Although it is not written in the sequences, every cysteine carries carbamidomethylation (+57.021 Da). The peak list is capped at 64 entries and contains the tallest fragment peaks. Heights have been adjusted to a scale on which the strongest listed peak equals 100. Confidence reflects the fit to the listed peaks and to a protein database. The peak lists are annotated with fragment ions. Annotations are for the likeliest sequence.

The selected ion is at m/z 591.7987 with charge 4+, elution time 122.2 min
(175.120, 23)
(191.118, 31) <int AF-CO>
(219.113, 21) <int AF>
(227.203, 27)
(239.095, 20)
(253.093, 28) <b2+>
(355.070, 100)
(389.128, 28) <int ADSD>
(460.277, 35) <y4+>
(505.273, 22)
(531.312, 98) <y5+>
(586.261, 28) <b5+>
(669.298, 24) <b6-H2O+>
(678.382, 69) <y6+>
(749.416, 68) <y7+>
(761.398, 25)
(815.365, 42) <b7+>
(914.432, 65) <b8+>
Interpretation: DHYGITQVIADSDSLAFAALEK (probable)
Modifications: none
Formula: C105H162N26O36
Monoisotopic mass: 2363.1645 Da
Precursor mass error: +0.5 ppm
Bonds covered: 8 of 21
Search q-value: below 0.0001
From protein: Aspartate--tRNA(Asp/Asn) ligase (aspS, A1B431)
Location: 43-64
Precursor neutral mass: 2363.166 Da
Stretches of unproven order: D1-H2, Y3-I5, T6-Q7, I9-L15, A19-K22

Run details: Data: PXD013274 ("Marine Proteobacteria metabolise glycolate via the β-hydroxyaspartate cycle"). Origin (species): Paracoccus denitrificans PD1222. Recorded for this sample: strain: PD1222; material: cells; time: mid-exponential phase; extract: SDS lysate, tryptic peptides (SP3). Protein digestion was performed with trypsin. Mass spectrometer: Q Exactive.